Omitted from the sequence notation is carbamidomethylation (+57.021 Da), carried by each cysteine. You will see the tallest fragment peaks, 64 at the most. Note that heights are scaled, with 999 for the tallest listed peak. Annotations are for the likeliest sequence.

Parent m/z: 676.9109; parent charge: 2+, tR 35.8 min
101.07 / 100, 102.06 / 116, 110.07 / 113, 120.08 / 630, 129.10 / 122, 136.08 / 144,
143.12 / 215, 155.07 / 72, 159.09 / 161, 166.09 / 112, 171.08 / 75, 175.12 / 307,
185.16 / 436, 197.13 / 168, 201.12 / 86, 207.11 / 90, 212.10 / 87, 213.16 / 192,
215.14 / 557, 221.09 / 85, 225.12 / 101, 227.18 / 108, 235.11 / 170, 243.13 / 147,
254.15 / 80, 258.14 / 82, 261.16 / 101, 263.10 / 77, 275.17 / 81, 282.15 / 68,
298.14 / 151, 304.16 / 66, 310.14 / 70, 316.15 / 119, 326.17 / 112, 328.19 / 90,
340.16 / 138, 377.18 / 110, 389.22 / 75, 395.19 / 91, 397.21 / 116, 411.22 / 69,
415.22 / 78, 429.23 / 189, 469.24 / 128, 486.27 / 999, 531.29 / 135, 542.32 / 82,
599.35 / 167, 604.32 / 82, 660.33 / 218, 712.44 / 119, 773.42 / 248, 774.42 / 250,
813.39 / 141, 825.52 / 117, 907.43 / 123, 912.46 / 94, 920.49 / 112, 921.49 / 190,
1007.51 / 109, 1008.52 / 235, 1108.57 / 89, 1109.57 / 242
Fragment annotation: {"275.17": "y2 +QK", "389.22": "y3 +N", "486.27": "y4 +P", "599.35": "y5 +I", "712.44": "y6 +I", "825.52": "y7 +I", "213.16": "b2 +LV", "328.19": "b3 +D", "415.22": "b4 +S", "129.10": "y1-H2O", "258.14": "y2-NH3", "469.24": "y4-NH3", "397.21": "b4-H2O", "185.16": "a2", "298.14": "DSL-H2O internal", "316.15": "DSL internal", "340.16": "PNQ internal", "429.23": "DSLI internal", "101.07": "immonium Q"}
First choice: LVDSLIIIPNQK - 99%
Modified residues: none; Bond coverage: 9 of 11; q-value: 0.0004; Neutral mass: 1351.807 Da; Order not fixed by the main ion series: L1-V2, Q11-K12
Another precursor seems to contribute: ELTSFLEQVER (2+), giving y1 175.12, b2 243.13, y2 304.16, y4 531.29, y5 660.33, y6 773.42, y7 920.49, y8 1007.51, y9 1108.57

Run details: The sample is from Methylomonas sp. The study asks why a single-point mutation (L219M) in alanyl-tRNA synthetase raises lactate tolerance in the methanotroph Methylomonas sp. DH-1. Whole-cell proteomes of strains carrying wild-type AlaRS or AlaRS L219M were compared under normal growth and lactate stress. Sample details: strain: DH-1; material: cells; medium: nitrate mineral salts medium with 20% methane. Digestion: trypsin. The spectra come from Q Exactive Plus, and fragmentation was by HCD.